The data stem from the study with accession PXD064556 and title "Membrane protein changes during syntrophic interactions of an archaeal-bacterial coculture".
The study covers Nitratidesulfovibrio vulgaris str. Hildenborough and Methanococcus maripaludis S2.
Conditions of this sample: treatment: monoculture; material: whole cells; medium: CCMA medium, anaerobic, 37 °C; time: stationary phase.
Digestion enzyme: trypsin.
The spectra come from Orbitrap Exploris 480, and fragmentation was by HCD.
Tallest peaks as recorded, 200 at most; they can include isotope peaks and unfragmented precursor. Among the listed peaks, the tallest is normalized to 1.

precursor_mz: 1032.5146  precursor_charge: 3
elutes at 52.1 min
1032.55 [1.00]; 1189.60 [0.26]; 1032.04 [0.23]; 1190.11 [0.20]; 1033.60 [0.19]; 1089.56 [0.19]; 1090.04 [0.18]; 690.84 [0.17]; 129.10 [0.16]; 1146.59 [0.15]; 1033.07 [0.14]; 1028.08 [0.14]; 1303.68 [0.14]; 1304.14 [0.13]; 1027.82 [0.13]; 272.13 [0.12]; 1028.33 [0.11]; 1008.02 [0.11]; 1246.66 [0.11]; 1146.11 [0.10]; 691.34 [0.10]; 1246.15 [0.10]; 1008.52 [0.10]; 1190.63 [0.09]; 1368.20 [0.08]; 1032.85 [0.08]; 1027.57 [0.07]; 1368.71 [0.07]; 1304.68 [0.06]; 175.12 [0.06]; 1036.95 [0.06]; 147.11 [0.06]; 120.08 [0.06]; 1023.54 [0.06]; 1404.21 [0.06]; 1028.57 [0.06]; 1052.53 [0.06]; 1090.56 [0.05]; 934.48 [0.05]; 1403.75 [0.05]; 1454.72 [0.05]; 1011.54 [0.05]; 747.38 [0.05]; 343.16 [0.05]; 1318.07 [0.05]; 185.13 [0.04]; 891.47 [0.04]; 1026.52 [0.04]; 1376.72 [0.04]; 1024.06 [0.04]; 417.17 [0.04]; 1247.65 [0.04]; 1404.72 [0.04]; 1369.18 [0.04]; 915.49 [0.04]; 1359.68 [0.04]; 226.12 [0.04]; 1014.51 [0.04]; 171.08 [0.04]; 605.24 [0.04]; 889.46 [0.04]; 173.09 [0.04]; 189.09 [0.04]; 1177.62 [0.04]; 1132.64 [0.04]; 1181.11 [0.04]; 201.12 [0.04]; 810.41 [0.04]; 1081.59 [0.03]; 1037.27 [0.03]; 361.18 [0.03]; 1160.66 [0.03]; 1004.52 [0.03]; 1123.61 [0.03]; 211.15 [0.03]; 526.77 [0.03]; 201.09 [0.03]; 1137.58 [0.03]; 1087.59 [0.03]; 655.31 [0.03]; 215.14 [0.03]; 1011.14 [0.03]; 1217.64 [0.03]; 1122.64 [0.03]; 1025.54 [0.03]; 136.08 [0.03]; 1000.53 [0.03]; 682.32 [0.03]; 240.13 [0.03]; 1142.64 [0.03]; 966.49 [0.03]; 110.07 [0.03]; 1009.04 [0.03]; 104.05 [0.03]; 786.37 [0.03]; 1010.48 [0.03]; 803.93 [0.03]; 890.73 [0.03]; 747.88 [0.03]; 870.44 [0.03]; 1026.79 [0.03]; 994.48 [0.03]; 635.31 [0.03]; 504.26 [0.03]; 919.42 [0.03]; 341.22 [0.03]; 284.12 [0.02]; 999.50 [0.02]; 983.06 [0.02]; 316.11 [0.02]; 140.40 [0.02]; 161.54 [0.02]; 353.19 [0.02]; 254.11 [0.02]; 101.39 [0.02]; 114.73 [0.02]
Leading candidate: STTAEDLSIYFTNYIEDKLQKMDLEK
Confidence in the match: 50%
Other contenders: STTAEDISIYFTNYIEDKLQKMDLEK, probability 50%
Leucine and isoleucine cannot be told apart here.
Matched peaks, assuming the first:
147.11,y_1
504.26,y_4
635.31,y_5
891.47,y_7
1132.64,y_9
1247.65,y_10
1376.72,y_11
934.48,y_15^2
1008.02,y_16^2
1089.56,y_17^2
1146.11,y_18^2
1189.60,y_19^2
1246.15,y_20^2
1303.68,y_21^2
1368.20,y_22^2
189.09,b_2
361.18,b_4
605.24,b_6
129.10,y_1-H2O
1359.68,y_11-NH3
999.50,y_16-NH3^2
1137.58,y_18-NH3^2
1181.11,y_19-NH3^2
171.08,b_2-H2O
272.13,b_3-H2O
343.16,b_4-H2O
1026.52,precursor-H2O^3
417.17,int(TAED)
104.05,imm. M
120.08,imm. F
136.08,imm. Y
1008.52,y_16^2+i
1190.11,y_19^2+i
1246.66,y_20^2+i
1368.71,y_22^2+i